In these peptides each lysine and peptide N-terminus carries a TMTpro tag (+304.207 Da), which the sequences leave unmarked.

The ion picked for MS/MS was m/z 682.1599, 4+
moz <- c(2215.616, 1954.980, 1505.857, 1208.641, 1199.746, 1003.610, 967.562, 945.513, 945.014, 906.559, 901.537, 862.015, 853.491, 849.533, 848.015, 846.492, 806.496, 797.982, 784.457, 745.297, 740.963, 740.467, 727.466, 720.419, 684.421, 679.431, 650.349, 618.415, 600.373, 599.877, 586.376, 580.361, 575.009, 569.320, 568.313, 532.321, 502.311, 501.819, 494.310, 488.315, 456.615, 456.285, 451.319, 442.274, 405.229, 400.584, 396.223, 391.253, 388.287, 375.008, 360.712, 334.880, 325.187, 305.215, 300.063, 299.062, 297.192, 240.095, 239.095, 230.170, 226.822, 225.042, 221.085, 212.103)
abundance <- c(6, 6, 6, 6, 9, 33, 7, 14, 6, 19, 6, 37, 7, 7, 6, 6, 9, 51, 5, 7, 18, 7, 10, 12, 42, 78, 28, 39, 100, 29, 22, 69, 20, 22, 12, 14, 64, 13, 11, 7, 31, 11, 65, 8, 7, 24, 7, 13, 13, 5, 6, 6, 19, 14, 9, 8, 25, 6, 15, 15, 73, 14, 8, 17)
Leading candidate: no reliable match

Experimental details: Digest: trypsin. Recorded on Orbitrap Fusion Lumos.